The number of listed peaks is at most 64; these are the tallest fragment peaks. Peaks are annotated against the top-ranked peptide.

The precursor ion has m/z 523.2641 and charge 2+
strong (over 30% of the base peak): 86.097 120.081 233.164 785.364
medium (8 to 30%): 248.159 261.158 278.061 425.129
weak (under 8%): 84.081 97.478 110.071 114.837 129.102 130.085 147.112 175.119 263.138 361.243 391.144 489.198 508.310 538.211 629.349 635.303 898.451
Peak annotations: {"147.112": "y1", "248.159": "y2", "361.243": "y3", "508.310": "y4", "785.364": "y6", "898.451": "y7", "261.158": "b2", "538.211": "b4", "129.102": "y1-H2O", "130.085": "y1-NH3", "233.164": "a2", "278.061": "internal C(mmts)Q", "391.144": "internal LC(mmts)Q", "425.129": "internal C(mmts)QF", "84.081": "imm(K-NH3)", "86.097": "imm(L/I)", "120.081": "imm(F)"}
Plausible peptides:
  FLC(mmts)QFITK, almost certain
Modifications: methylthio (MMTS) blocking on C3
Matched intensity: 93%
Bond coverage: 6 of 7
Observed mass: 1044.514 Da
Order not shown by the fragments: C3-Q4

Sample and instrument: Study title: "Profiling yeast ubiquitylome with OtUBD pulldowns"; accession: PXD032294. The sample was obtained from Saccharomyces cerevisiae. Experimental condition: material: whole cell lysate, affinity pulldown eluate; medium: YPD; time: mid-exponential phase. Proteins were cut into peptides with trypsin. Measured on Q Exactive.